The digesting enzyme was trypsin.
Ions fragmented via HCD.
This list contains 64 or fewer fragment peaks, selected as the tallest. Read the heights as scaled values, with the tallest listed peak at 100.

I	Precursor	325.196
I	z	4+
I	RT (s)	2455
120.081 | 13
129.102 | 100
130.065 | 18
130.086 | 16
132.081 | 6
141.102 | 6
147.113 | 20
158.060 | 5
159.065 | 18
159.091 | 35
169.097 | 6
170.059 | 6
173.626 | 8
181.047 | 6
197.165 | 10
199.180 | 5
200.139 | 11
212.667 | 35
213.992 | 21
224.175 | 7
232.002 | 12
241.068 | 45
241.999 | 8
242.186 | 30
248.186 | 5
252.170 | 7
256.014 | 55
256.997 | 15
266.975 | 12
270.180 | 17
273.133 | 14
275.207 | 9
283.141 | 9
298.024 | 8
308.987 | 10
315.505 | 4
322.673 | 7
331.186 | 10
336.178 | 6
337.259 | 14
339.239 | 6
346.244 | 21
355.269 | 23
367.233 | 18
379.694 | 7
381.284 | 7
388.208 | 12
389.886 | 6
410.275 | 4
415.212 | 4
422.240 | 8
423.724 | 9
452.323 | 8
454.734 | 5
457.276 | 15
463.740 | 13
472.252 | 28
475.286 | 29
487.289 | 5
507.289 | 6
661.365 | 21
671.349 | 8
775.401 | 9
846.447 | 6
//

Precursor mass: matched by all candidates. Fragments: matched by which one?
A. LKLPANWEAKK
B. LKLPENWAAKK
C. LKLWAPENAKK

LKLPANWEAKK, option A.

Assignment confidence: confident
Interpreted peaks: 129.102 -> y_1-H2O | 159.091 -> immonium W | 242.186 -> b_2 | 475.286 -> y_4 | 472.252 -> y_8 2+ | 355.269 -> b_3 | 346.244 -> y_3 | 661.365 -> y_5 | 147.113 -> y_1 | 130.086 -> y_1-NH3 | 457.276 -> y_4-H2O | 337.259 -> b_3-H2O | 463.740 -> y_8-NH3 2+ | 388.208 -> y_6 2+ | 331.186 -> y_5 2+ | 275.207 -> y_2 | 775.401 -> y_6 | 283.141 -> int. PAN | 423.724 -> y_7 2+ | 173.626 -> y_3 2+ | 452.323 -> b_4 | 224.175 -> b_2-H2O | 322.673 -> y_5-NH3 2+ | 379.694 -> y_6-NH3 2+ | 339.239 -> int. KLP | 846.447 -> y_7 | 410.275 -> int. KLPA | 415.212 -> y_7-NH3 2+